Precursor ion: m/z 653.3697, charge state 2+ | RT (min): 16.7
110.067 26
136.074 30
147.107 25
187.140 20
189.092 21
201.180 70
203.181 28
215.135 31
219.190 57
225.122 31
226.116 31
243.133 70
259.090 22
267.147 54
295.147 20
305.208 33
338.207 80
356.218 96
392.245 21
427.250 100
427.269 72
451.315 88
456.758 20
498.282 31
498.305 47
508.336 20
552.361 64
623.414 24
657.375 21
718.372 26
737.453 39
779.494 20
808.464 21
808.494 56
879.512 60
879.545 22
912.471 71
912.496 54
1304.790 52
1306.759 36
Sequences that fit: {"(+42.01)-VTIAAANATK(+304.21)": "99%"}
Calculated mass: 1304.7607 Da | Precursor error: -27.4 ppm | Share of listed intensity explained: 47% | Measured neutral mass: 1304.725 Da
Assignments:
- y1, 451.315
- y2, 552.361
- y3, 623.414
- y4, 737.453
- y5, 808.494
- y6, 879.512
- b2, 243.133
- b3, 356.218
- b4, 427.250
- b5, 498.282
- b2-H2O, 225.122
- b3-H2O, 338.207
- a2, 215.135
- intact tag, 305.208

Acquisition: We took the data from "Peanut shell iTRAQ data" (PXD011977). The biological source of the sample is Arachis hypogaea. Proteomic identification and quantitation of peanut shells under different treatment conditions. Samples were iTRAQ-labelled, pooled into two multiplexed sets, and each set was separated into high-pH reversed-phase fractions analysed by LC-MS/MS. The sample: run type: fraction series; material: shell; extract: high-pH reversed-phase peptide fraction; itraq channels: mixed treatment conditions. Proteins were subjected to digestion with trypsin. Spectra from TripleTOF 5600.